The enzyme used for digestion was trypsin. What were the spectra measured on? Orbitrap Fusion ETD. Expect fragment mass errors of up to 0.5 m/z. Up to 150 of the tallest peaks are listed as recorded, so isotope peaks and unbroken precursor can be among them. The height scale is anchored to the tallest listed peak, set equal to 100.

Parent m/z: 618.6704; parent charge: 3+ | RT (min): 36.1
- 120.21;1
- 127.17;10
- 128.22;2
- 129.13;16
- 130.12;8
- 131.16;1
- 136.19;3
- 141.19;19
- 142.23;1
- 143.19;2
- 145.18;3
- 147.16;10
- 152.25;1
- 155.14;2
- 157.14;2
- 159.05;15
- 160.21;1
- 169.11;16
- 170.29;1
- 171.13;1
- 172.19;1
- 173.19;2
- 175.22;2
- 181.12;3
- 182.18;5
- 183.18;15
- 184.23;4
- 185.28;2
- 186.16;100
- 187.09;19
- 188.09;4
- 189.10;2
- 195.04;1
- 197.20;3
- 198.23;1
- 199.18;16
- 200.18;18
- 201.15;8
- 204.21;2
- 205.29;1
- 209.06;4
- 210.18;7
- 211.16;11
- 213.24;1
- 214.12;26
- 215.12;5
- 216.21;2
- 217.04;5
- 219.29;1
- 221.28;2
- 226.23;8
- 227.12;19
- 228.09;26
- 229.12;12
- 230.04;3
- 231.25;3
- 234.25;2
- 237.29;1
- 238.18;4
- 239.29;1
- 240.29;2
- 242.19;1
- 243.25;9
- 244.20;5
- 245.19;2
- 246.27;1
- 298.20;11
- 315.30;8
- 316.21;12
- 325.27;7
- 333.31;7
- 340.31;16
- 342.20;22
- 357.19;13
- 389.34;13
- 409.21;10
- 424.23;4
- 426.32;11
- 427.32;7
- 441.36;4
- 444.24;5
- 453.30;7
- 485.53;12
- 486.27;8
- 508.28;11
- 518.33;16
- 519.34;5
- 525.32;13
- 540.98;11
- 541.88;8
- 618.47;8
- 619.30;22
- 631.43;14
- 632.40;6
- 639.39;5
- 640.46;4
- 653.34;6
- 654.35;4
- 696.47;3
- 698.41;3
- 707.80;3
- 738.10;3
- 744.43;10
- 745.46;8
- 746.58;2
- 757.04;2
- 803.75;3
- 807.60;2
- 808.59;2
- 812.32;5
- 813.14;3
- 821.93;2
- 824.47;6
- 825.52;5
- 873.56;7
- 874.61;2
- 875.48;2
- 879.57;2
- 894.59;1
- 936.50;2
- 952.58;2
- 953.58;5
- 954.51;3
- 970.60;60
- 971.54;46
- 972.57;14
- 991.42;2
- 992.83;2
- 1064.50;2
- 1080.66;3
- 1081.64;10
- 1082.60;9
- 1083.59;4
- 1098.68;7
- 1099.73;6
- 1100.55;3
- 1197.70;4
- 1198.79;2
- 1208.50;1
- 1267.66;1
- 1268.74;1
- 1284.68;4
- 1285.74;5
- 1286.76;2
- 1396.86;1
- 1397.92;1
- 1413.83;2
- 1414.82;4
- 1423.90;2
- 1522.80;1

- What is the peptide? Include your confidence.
  1. NVQVESVQPEIIENKK	99%

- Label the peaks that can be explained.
  147.16	y1
389.34	y3
518.33	y4
631.43	y5
316.21	y5^2
744.43	y6
873.56	y7
970.60	y8
1098.68	y9
1197.70	y10
1284.68	y11
1413.83	y12
757.04	y13^2
214.12	b2
342.20	b3
441.36	b4
129.13	y1-H2O
952.58	y8-H2O
1080.66	y9-H2O
1081.64	y9-NH3
540.98	y9-H2O^2
197.20	b2-NH3
325.27	b3-NH3
424.23	b4-NH3
639.39	b6-H2O
186.16	a2
519.34	y4 M+1
632.40	y5 M+1
874.61	y7 M+1
971.54	y8 M+1
1198.79	y10 M+1